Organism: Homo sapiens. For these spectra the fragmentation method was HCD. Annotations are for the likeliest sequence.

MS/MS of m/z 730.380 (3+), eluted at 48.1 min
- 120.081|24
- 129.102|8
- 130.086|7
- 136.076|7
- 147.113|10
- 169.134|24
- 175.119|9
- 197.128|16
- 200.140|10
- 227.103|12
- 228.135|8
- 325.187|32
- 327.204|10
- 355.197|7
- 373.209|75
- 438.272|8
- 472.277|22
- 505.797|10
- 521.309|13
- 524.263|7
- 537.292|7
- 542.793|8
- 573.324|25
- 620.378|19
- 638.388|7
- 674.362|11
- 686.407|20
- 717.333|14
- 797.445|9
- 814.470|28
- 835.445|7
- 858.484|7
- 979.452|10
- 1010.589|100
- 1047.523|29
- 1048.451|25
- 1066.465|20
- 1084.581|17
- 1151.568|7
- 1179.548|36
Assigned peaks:
ion	m/z
y1	147.11
y3	373.21
y4	472.28
y5	573.32
y6	686.41
y7	814.47
y9	1010.59
y9(2+)	505.80
b6	717.33
b9	1066.47
b10	1179.55
y1-H2O	129.10
y1-NH3	130.09
y3-H2O	355.20
y7-NH3	797.45
b9-H2O	1048.45
int(PV-CO)	169.13
int(PV)	197.13
int(VQ-CO)	200.14
int(PE)	227.10
int(VQ)	228.14
int(PVQ)	325.19
int(LPVQ)	438.27
int(PVQITV)	638.39
immonium F	120.08
Match: LRMDSNFDSLPVQITVPEK (confidence 99%)
Formula: C96H157N25O31S
Cleavages seen: 9 of 18
Taxon: Homo sapiens
Neutral mass: 2188.118 Da
Stretches of unproven order: L1-N6, F7-S9, P11-V12, P17-E18